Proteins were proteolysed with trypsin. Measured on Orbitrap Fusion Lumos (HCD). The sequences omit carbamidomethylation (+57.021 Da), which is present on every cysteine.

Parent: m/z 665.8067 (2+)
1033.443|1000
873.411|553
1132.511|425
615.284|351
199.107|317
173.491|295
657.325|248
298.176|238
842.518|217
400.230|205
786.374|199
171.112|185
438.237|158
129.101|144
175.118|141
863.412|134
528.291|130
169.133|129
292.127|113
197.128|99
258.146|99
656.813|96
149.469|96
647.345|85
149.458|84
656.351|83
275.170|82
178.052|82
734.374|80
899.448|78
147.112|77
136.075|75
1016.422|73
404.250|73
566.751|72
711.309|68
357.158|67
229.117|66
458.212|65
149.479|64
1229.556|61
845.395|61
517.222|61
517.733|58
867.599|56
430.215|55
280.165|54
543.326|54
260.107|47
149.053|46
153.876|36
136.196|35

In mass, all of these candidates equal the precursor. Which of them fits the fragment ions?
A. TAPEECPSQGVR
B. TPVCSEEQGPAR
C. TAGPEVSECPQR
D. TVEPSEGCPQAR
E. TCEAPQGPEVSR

TPVCSEEQGPAR (B). Series b and y, matched ions: 3 for A, 15 for B, 4 for C, 3 for D and 3 for E.

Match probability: 0.99
Peak labels: 175.118 y1; 400.230 y4; 528.291 y5; 657.325 y6; 786.374 y7; 873.411 y8; 1033.443 y9; 517.222 y9^2; 1132.511 y10; 566.751 y10^2; 1229.556 y11; 615.284 y11^2; 199.107 b2; 298.176 b3; 458.212 b4; 1016.422 y9-NH3; 280.165 b3-H2O; 171.112 a2; 430.215 a4; 656.813 parent-H2O^2; 169.133 internal PV-CO; 197.128 internal PV; 260.107 internal VC; 357.158 internal PVC